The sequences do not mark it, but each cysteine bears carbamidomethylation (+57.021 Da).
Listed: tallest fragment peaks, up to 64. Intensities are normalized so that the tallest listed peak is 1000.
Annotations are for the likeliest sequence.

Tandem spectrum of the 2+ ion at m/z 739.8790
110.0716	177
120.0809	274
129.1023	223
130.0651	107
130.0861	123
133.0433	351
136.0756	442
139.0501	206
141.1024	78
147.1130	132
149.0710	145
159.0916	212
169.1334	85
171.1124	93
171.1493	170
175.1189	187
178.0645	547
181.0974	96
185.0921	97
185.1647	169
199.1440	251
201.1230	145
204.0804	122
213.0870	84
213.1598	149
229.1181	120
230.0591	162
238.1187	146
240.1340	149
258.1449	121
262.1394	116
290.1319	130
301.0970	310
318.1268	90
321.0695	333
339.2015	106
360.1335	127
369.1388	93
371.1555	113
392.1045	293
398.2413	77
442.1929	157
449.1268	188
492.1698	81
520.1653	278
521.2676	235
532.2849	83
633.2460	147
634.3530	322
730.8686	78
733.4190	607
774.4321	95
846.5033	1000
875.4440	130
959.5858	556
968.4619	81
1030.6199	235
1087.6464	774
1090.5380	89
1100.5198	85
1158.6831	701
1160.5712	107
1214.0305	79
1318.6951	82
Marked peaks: y8 at 846.50; y11 at 1087.65; y12 at 1158.68; y7 at 733.42; y9 at 959.59; a1 at 133.04; b2 at 321.07; y6 at 634.35; b3 at 392.10; b5 at 520.17; y5 at 521.27; y10 at 1030.62; b4 at 449.13; y1 at 175.12; int(IV-CO) at 185.16; int(IV) at 213.16; b6 at 633.25; int(TTS) at 290.13; int(CAGA) at 360.13; b11 at 1160.57; a5 at 492.17; parent-H2O++ at 730.87
Peptide: CCAGAIIVLTTSGR (99%)
Elemental formula: C60H107N19O20S2
Mass error: +3.6 ppm
Source protein: Pyruvate kinase (pklr, A0A8C4E580)
Position in protein: 538-551
Protein's organism: Dicentrarchus labrax
Precursor neutral mass: 1477.743 Da
Stretches of unproven order: S12-G13

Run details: Sample organism: Dicentrarchus labrax. Experimental condition: material: liver; time: 85 days of feeding. Peptides were generated by digestion with trypsin. MS instrument: Q Exactive.